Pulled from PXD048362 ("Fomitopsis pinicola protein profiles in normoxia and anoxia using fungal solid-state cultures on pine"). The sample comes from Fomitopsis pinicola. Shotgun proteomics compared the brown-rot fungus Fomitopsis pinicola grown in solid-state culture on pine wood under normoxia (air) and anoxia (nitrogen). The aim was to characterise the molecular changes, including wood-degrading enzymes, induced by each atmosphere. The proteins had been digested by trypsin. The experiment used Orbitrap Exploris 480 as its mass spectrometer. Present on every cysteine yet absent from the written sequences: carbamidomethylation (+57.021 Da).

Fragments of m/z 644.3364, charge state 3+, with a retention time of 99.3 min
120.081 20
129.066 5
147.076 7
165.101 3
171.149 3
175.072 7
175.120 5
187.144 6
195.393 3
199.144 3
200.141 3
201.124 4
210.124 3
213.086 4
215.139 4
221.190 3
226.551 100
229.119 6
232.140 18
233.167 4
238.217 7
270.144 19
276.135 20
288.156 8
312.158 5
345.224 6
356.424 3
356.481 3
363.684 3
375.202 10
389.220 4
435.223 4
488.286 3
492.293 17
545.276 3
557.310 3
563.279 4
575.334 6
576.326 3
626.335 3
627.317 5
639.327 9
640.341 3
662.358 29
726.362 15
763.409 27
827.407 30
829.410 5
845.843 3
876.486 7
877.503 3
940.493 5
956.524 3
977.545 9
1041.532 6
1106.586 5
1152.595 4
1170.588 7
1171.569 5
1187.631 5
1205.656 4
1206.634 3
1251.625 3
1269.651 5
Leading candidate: SSIFQVVETLTSM[+15.9949]FIGR (0.99)
Molecular formula: C86H139N21O27S | Cleavages seen: 15 of 16 | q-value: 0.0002 | From protein: Linoleate diol synthase (FOMPIDRAFT_99109, S8FQU7)
Matched peaks:
120.081 20 Imm-F
129.066 5 n/a
147.076 7 a2
165.101 3 n/a
171.149 3 internal VV-CO
175.072 7 b2
175.120 5 y1
187.144 6 internal TL-CO
195.393 3 n/a
199.144 3 internal VV
200.141 3 n/a
201.124 4 internal SI
210.124 3 n/a
213.086 4 n/a
215.139 4 internal TL
221.190 3 n/a
226.551 100 n/a
229.119 6 internal VE
232.140 18 y2
233.167 4 n/a
238.217 7 n/a
270.144 19 b3-H2O
276.135 20 internal FQ
288.156 8 b3
312.158 5 n/a
345.224 6 y3
356.424 3 n/a
356.481 3 n/a
363.684 3 y6++
375.202 10 internal FQV
389.220 4 internal IFQ
435.223 4 b4
488.286 3 internal IFQV
492.293 17 y4
545.276 3 b5-H2O
557.310 3 n/a
563.279 4 b5
575.334 6 y5-CH4SO
576.326 3 n/a
626.335 3 n/a
627.317 5 n/a
639.327 9 y5
640.341 3 n/a
662.358 29 b6
726.362 15 y6
763.409 27 y7-CH4SO
827.407 30 y7
829.410 5 n/a
845.843 3 n/a
876.486 7 n/a
877.503 3 n/a
940.493 5 y8
956.524 3 n/a
977.545 9 y9-CH4SO
1041.532 6 y9
1106.586 5 y10-CH4SO
1152.595 4 n/a
1170.588 7 y10
1171.569 5 n/a
1187.631 5 b11-H2O
1205.656 4 b11
1206.634 3 n/a
1251.625 3 y11-H2O
1269.651 5 y11